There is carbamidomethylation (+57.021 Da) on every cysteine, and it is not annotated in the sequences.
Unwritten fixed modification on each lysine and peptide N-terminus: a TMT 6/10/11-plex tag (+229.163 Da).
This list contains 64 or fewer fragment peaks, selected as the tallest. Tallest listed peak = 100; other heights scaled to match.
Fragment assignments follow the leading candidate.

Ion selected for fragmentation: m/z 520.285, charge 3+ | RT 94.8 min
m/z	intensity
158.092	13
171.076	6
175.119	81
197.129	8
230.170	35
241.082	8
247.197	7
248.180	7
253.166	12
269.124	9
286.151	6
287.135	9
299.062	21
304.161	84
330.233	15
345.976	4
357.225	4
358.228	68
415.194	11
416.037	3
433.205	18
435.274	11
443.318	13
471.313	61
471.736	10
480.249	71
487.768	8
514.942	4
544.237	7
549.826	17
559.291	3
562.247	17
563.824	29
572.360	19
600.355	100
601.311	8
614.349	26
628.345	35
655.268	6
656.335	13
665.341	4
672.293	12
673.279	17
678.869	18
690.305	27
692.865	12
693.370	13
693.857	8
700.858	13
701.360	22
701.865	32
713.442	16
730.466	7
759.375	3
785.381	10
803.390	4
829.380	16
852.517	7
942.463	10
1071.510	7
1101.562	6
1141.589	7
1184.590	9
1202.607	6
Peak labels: {"175.119": "y1", "304.161": "y2", "433.205": "y3", "562.247": "y4", "690.305": "y5", "480.249": "y7^2", "601.311": "y9^2", "358.228": "b1", "471.313": "b2", "600.355": "b3", "713.442": "b4", "435.274": "b5^2", "563.824": "b7^2", "628.345": "b8^2", "692.865": "b9^2", "158.092": "y1-NH3", "286.151": "y2-H2O", "287.135": "y2-NH3", "415.194": "y3-H2O", "544.237": "y4-H2O", "672.293": "y5-H2O", "673.279": "y5-NH3", "829.380": "y6-NH3", "942.463": "y7-NH3", "471.736": "y7-NH3^2", "1071.510": "y8-NH3", "1184.590": "y9-NH3", "852.517": "b5-NH3", "330.233": "a1", "443.318": "a2", "572.360": "a3", "230.170": "whole tag", "693.370": "b9^2 iso1"}
Interpretation: QLELRQEEER
ID confidence: near certain, 99%
Not ruled out: none
Chemical formula: C62[13C]4H112N19[15N]O23; Cleavages seen: 9 of 9; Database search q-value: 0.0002; Observed mass: 1557.833 Da

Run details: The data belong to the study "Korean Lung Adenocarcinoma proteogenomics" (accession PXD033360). Sample: Homo sapiens. Recorded for this sample: material: lung tissue; clinical group: never-smoker lung adenocarcinoma without EGFR or ALK alteration; extract: tryptic peptides, high-pH reversed-phase fraction, global proteome; fraction: 21. The enzyme used for digestion was trypsin. Spectra were recorded on Q Exactive using HCD fragmentation.